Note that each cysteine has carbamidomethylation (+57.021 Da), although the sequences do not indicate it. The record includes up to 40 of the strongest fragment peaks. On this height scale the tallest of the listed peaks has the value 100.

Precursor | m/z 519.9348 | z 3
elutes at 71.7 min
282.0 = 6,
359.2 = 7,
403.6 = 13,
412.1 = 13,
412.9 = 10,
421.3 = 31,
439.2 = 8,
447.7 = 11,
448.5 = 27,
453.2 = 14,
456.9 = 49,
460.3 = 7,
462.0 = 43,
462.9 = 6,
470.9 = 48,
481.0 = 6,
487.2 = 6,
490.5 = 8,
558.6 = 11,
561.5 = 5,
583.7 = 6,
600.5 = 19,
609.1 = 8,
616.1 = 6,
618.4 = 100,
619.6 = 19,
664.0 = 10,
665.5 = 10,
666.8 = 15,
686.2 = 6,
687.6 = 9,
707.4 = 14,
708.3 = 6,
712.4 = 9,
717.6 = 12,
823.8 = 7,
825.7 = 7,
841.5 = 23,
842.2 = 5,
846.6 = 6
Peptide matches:
* SGSGHTANEVGTLSLK - 0.99
Chemical formula: C64H108N20O25 | Cleavages seen: 8 of 15 | From protein: Oxidation resistance protein 1 (OXR1, A5PKL1) | Protein positions: 397-412 | Species: Bos taurus | Order not shown by the fragments: S1-G2, G4-A7, L13-K16
Identified fragments: y4 (460.3); y5 (561.5); y6 (618.4); y7 (717.6); y7++ (359.2); y8 (846.6); y9++ (481.0); y13++ (664.0); y14++ (707.4); b8 (712.4); b9 (841.5); b9++ (421.3); b10++ (470.9); y6-H2O (600.5); b10-H2O++ (462.0); b11-H2O++ (490.5); y6 iso1 (619.6)

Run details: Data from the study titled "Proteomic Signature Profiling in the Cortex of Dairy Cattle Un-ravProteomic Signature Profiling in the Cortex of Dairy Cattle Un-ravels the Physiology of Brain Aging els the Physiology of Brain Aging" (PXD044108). The sample material stems from Bos taurus. Experimental condition: material: brain cortex; health: healthy; treatment: aged (16-24 years). Protease for the digest: trypsin. MS instrument: LTQ Orbitrap | fragmentation: CID. Fragments were measured at unit resolution, so match them within 0.5 m/z.